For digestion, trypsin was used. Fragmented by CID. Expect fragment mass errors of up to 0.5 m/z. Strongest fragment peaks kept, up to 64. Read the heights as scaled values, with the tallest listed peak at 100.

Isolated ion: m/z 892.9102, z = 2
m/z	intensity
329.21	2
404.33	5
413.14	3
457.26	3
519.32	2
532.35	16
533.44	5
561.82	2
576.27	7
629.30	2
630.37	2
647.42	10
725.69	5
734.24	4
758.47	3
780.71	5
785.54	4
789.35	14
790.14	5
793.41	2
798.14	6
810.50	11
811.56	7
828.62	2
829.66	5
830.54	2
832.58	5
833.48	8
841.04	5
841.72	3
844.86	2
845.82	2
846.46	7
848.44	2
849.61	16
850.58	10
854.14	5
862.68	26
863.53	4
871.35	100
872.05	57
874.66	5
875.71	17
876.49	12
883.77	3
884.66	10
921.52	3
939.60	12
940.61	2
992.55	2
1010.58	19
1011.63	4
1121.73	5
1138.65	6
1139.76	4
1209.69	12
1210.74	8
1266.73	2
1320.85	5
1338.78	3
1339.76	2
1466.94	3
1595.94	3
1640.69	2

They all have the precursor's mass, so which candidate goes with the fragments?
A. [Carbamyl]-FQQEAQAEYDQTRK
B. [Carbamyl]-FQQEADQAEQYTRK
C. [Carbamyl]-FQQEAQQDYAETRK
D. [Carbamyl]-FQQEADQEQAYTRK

A; [Carbamyl]-FQQEAQAEYDQTRK. Matching b and y ions: 14 for A, 9 for B, 11 for C and 9 for D.

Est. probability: 0.85
What each peak is:
  404.33 y3
  532.35 y4
  533.44 y4 isotope
  576.27 b4
  629.30 b5-H2O
  647.42 y5 or b5
  758.47 b6-NH3
  793.41 y6-NH3
  798.14 y13 2+
  810.50 y6
  811.56 y6 isotope
  846.46 b7
  921.52 y7-H2O
  939.60 y7
  940.61 y7 isotope
  992.55 y8-H2O
  1010.58 y8
  1011.63 y8 isotope
  1209.69 y10
  1210.74 y10 isotope
  1320.85 y11-H2O
  1338.78 y11
  1339.76 y11 isotope